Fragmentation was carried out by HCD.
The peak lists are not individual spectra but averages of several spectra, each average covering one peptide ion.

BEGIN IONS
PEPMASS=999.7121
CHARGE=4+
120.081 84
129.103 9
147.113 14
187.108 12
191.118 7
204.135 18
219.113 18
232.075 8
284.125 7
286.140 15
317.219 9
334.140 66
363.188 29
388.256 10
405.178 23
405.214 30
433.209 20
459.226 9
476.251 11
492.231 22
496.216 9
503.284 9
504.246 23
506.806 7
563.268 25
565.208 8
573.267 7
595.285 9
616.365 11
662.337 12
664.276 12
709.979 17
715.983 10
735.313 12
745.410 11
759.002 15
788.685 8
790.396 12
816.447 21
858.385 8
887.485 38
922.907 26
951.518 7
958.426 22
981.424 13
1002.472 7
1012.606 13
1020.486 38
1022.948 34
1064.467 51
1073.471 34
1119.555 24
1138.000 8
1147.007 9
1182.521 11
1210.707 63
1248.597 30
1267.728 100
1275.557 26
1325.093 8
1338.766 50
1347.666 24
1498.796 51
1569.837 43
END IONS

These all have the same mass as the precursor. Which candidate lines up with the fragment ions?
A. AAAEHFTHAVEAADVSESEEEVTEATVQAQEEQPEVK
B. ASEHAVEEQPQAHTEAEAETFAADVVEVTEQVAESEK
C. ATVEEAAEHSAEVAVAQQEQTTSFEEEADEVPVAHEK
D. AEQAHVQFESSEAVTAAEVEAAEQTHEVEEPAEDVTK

B. Matching the b and y ions to the spectrum gives 2 for A, 24 for B, 2 for C and 2 for D.

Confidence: near certain, 99%
What each peak is:
imm(F): 120.081
y1-H2O: 129.103
y1: 147.113
FA-CO internal: 191.118
FA internal: 219.113
ADV internal: 286.140
y3: 363.188
FAAD internal: 405.178
y4: 492.231
b5: 496.216
y5: 563.268
b6: 595.285
y6: 662.337
b20³⁺: 715.983
b22³⁺: 788.685
y7: 790.396
b16²⁺: 858.385
b17²⁺: 922.907
b18²⁺: 958.426
b9: 981.424
y9-H2O: 1002.472
y9: 1020.486
b19²⁺: 1022.948
b20-H2O²⁺: 1064.467
b20²⁺: 1073.471
y10: 1119.555
b21-H2O²⁺: 1138.000
b21²⁺: 1147.007
b22²⁺: 1182.521
y11: 1248.597
b24²⁺: 1275.557
b25²⁺: 1325.093
y12: 1347.666